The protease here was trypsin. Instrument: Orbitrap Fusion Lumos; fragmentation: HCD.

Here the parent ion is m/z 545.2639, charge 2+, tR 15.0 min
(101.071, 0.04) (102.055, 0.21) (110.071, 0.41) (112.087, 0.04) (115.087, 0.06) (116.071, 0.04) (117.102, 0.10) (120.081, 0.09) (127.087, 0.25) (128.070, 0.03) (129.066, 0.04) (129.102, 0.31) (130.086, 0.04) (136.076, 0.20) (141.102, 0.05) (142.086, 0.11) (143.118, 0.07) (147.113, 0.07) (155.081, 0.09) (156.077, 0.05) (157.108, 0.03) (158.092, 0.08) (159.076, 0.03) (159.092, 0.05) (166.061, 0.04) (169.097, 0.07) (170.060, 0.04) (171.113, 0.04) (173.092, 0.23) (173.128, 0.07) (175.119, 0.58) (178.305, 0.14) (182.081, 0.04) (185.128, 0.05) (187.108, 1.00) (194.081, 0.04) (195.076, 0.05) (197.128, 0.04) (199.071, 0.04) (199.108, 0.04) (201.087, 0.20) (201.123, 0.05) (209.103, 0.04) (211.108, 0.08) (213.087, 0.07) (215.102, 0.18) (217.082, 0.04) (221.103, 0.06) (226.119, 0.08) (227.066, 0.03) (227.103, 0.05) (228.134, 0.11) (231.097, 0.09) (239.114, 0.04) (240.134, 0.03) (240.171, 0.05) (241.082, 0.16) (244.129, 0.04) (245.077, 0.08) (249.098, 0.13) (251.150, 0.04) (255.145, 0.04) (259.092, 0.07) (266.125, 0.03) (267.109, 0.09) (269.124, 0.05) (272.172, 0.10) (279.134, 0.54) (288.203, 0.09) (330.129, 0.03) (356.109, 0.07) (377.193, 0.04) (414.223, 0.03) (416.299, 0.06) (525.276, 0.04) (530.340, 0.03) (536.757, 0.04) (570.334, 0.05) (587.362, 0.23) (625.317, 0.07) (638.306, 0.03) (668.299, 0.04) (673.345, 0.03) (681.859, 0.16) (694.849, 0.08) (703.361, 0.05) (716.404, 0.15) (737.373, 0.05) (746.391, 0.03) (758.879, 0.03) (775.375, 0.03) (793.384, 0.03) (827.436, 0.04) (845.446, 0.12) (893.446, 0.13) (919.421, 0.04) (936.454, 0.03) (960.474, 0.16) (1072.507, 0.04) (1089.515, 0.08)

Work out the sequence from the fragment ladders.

Given a precursor m/z of 545.2639 and a charge of 2+, the neutral mass equals 1088.513 Da.

y ions, from the C-terminus, starting at water plus a proton (19.018):
y1 175.119: +156.101 = R
y2 288.203: +113.084 = L/I
y3 416.299: +128.096 = K
y4 530.340: +114.041 = N
y5 587.362: +57.022 = G
y6 716.404: +129.042 = E
y7 845.446: +129.042 = E
y8 960.474: +115.028 = D
Taking the last y ion from MH+ leaves 129.05 = E

The matched peptide is EDEEGNKIR, calculated mass 1088.510 Da. The masses do not tell L from I, so that choice is not read from the ladders.

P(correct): 0.99
What each peak is:
175.119 y1
288.203 y2
416.299 y3
530.340 y4
587.362 y5
716.404 y6
845.446 y7
960.474 y8
245.077 b2
157.108 y1-H2O
158.092 y1-NH3
570.334 y5-NH3
827.436 y7-H2O
414.223 y7-H2O^2
227.066 b2-H2O
356.109 b3-H2O
102.055 a1
217.082 a2
1089.515 precursor
112.087 immonium R-NH3